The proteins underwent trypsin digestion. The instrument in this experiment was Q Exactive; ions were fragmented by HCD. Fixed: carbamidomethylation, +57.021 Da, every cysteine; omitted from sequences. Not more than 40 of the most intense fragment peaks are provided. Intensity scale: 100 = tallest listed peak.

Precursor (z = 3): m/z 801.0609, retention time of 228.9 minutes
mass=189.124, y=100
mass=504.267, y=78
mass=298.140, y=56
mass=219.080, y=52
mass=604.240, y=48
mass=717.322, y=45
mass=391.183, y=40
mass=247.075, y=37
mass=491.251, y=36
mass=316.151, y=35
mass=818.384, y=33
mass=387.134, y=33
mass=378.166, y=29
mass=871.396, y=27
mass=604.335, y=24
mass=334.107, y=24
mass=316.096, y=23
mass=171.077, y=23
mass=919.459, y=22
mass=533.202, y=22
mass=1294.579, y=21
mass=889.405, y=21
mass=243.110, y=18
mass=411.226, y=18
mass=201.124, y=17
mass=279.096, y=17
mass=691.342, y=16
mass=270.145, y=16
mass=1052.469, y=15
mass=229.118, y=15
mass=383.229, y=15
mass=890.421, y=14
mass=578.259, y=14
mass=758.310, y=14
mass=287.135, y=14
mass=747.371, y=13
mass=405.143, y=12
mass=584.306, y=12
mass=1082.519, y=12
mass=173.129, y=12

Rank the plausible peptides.
DMSAQALTAYNQLLDYVIN(deam)SLG 95%

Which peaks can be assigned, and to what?
173.129 (internal SL-CO); 189.124 (y2); 201.124 (internal SL); 219.080 (a2); 229.118 (internal LD); 243.110 (internal NQ); 247.075 (b2); 279.096 (internal DY); 287.135 (internal SAQ); 298.140 (internal IN(deam)S-H2O); 316.096 (b3-H2O); 316.151 (internal IN(deam)S); 334.107 (b3); 378.166 (internal DYV); 387.134 (b4-H2O); 391.183 (y4); 405.143 (b4); 491.251 (internal LDYV); 504.267 (y5); 533.202 (b5); 604.240 (b6); 717.322 (b7); 871.396 (b9-H2O); 889.405 (b9); 1052.469 (b10); 1294.579 (b12)

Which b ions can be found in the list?
b2, b3, b4, b5, b6, b7, b9, b10 and b12.

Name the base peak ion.
m/z 189.124 is assigned as y2, that is, the last 2 residues (LG), charge 1+.

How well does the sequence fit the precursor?
Error in ppm: +3.7 (calculated m/z 801.0579).

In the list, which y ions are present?
y2, y4 and y5.